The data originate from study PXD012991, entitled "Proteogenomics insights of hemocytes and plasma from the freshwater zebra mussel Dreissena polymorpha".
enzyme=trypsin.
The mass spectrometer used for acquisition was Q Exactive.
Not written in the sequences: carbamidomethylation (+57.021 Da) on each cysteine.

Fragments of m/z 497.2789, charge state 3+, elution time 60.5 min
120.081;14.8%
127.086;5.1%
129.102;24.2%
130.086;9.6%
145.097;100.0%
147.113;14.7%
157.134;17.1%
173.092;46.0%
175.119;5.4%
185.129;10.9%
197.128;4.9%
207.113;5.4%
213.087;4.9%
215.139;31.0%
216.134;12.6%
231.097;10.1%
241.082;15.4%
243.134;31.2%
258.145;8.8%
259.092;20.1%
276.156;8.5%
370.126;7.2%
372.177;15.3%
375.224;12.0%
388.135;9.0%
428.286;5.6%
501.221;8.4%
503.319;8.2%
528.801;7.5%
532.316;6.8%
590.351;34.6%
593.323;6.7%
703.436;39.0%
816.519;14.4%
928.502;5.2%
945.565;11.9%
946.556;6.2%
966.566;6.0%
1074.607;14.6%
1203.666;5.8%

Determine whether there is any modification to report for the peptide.
No, there is none to report.

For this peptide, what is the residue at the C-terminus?
K (lysine).

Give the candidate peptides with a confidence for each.
#1 EKSAEEIKSEVLK | good
#2 TALEEEIISKVEK selected as M+1 | speculative
More than one sequence is compatible with the scan.

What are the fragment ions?
- 129.102: y1-H2O+
- 130.086: y1-NH3+
- 147.113: y1+
- 173.092: b3++
- 258.145: b2+
- 372.177: internal EEI
- 528.801: y9-H2O++
- 703.436: y6+
- 816.519: y7+
- 945.565: y8+
- 1074.607: y9+

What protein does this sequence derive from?
TATA element modulatory factor 1 TATA binding domain-containing protein (DPMN_041321, A0A9D4CZ48), residues 118 to 130.

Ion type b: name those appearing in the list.
b2 and b3.